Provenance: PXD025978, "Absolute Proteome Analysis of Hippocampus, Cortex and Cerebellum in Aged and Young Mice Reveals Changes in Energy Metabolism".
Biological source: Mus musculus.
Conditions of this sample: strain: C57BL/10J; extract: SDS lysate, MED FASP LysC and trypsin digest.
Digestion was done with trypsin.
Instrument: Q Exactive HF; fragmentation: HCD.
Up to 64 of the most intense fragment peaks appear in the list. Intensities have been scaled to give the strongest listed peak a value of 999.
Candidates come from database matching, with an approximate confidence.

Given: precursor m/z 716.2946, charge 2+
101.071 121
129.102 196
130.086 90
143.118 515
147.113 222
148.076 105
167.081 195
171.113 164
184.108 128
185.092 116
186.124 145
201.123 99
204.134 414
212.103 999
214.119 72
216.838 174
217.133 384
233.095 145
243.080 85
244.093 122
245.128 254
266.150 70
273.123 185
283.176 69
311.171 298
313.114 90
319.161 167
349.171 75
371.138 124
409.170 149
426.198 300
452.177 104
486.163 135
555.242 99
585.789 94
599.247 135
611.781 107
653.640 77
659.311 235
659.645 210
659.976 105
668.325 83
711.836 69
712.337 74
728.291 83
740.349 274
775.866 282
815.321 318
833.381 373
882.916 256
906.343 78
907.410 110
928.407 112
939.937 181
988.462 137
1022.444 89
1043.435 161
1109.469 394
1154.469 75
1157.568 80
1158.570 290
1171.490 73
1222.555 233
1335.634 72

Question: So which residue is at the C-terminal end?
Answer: The residue is lysine (K).

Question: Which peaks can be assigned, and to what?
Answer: 147.113 [y1 +K] | 349.171 [y3 +SD] | 452.177 [y4 +C] | 599.247 [y5 +F] | 728.291 [y6 +E] | 815.321 [y7 +S] | 928.407 [y8 +L] | 1043.435 [y9 +D] | 1171.490 [y10 +Q] | 129.102 [y1-18] | 130.086 [y1-17] | 1154.469 [y10-17] | 243.080 [b2-18] | 371.138 [b3-18] | 486.163 [b4-18] | 233.095 [a2] | 101.071 [imm Q]

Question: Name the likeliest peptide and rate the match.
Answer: EMQDLSEFCSDK
Chance of being right: 99%

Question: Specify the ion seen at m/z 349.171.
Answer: m/z 349.171 is identified as y3, representing the last 3 residues (SDK), charge 1+.

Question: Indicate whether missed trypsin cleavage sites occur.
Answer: Zero.